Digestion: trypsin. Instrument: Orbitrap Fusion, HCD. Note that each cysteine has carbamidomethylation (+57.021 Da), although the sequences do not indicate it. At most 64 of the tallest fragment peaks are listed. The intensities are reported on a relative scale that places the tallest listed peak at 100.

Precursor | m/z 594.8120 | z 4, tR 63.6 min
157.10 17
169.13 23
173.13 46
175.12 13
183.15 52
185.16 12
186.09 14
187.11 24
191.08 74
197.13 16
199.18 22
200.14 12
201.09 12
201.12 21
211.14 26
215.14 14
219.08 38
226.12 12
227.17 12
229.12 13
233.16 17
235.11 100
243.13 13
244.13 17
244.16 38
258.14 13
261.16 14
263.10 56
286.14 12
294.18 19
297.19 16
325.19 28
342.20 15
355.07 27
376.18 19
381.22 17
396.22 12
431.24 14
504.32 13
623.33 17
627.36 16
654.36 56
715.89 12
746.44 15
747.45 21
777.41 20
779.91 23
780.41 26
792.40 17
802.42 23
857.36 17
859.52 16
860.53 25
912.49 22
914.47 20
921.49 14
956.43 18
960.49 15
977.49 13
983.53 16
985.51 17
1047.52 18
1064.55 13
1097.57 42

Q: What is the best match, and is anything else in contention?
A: GVEEGQEQVIPINAGDLFVHPK
Posterior probability: 0.99

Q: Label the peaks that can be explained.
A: 157.10: b2, 244.16: y2, 258.14: a3, 286.14: b3, 381.22: y3, 627.36: y5, 654.36: y12²⁺, 857.36: b8, 912.49: y8, 956.43: b9, 983.53: y9, 1097.57: y10

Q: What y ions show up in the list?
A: y2, y3, y5, y8, y9, y10 and y12.

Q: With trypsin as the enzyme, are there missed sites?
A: None were missed.

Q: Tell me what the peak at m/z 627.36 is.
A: m/z 627.36 is y5: the last 5 residues (FVHPK), charge 1+.

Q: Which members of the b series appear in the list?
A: b2, b3, b8 and b9.